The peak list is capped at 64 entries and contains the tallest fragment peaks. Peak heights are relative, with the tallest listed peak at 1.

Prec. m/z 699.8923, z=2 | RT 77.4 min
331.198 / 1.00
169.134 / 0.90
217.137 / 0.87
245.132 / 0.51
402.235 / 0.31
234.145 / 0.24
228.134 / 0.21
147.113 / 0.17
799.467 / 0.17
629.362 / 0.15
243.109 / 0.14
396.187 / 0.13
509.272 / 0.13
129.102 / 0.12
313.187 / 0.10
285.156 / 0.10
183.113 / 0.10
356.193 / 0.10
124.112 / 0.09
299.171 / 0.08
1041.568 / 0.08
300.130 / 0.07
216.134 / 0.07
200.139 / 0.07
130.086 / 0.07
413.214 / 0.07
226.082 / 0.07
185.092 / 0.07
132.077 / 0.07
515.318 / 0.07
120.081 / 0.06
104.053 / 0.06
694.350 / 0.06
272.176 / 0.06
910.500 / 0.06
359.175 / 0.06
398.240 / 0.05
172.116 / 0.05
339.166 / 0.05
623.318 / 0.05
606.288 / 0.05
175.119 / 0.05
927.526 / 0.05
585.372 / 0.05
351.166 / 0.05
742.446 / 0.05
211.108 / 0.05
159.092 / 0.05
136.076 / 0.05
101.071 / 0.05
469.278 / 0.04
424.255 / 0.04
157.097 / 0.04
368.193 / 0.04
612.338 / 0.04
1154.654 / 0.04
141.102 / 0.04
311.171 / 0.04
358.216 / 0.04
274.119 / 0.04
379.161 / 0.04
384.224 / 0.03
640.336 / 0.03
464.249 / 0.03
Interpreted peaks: 147.113: y1+ +K; 234.145: y2+ +S; 331.198: y3+ +P; 402.235: y4+ +A; 515.318: y5+ +L; 629.362: y6+ +N; 742.446: y7+ +I; 799.467: y8+ +G; 927.526: y9+ +Q; 1041.568: y10+ +N; 1154.654: y11+ +L; 245.132: b2+ +LM; 358.216: b3+ +L; 129.102: y1-H2O+; 130.086: y1-NH3+; 216.134: y2-H2O+; 313.187: y3-H2O+; 384.224: y4-H2O+; 612.338: y6-NH3+; 910.500: y9-NH3+; 217.137: a2+; 157.097: int PS-CO; 185.092: int PS; 200.139: int LN-CO; 228.134: int LN; 243.109: int NQ; 285.156: int GIN; 299.171: int QGI; 300.130: int NQG; 356.193: int LNQ; 359.175: int MLN; 398.240: int GINL; 413.214: int LNQG; 101.071: immonium Q; 104.053: immonium M
Candidates, best first: {"LMLNQGINLAPSK": "99%"}
Elemental formula: C61H107N17O18S
Error: -0.0 ppm
Share of listed intensity explained: 68%
Cleavages seen: 11 of 12
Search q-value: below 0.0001

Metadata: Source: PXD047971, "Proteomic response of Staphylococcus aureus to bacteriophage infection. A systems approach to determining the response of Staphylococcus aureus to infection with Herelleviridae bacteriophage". Organism: Staphylococcus aureus. Sample conditions: strain: SA191REV (sequence type 239); material: cells; medium: LB. The enzyme used for digestion was trypsin. Tandem mass spectra were obtained on Q Exactive HF.